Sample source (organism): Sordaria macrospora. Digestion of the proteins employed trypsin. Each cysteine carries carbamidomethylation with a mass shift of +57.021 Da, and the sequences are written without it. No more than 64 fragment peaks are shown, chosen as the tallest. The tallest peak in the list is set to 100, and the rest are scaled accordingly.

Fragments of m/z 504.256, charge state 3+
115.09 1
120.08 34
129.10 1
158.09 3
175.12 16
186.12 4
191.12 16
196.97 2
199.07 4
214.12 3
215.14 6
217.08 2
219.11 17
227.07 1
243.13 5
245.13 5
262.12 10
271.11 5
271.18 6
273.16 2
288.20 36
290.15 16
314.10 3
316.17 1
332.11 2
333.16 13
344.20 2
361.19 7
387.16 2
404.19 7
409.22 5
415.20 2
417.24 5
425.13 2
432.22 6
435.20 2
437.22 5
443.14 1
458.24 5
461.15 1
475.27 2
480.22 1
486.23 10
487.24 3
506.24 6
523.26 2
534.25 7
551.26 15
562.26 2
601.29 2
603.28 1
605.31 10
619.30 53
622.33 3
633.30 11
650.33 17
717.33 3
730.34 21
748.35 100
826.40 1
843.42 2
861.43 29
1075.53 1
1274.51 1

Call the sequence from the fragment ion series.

For the precursor at m/z 504.256 in charge state 3+, the neutral mass is 1509.746 Da.

The y ions, taken from the C-terminus, build up from water plus a proton (19.018):
y1 175.12: +156.10 = R
y2 288.20: +113.08 = L/I
y3 417.24: +129.04 = E
y5 619.30: +202.06 = a gap consistent with A + M, or D + S
y6 748.35: +129.05 = E
y7 861.43: +113.08 = L/I
From the end of the y ladder to the whole peptide (MH+): 649.32 = residues left unassigned

For the b series, read from the N-terminus and start from a proton (1.007):
b2 219.11: +218.10 = a gap consistent with A + F
b3 290.15: +71.04 = A
b4 437.22: +147.07 = F
b5 551.26: +114.04 = N
b6 650.33: +99.07 = V

Sequence with mass gaps: (218.10 Da)AFNVLE(202.06 Da)ELR. Each L may be isoleucine.

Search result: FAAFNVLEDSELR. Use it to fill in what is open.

218.10: FA, 218.106 by calculation
202.06: DS, 202.059 by calculation
Peptide mass: 1509.746 Da (calculated).

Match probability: 0.99
Fragment annotation:
175.12 → y1
288.20 → y2
417.24 → y3
619.30 → y5
748.35 → y6
861.43 → y7
219.11 → b2
290.15 → b3
437.22 → b4
551.26 → b5
650.33 → b6
158.09 → y1-NH3
271.18 → y2-NH3
730.34 → y6-H2O
843.42 → y7-H2O
633.30 → b6-NH3
191.12 → a2
409.22 → a4
523.26 → a5
622.33 → a6
186.12 → int(NV-CO)
199.07 → int(SE-H2O)
214.12 → int(NV)
215.14 → int(LE-CO)
217.08 → int(SE)
243.13 → int(LE)
262.12 → int(FN)
314.10 → int(EDS-H2O)
332.11 → int(EDS)
333.16 → int(AFN)
361.19 → int(FNV)
432.22 → int(AFNV)
461.15 → int(EDSE)
120.08 → imm F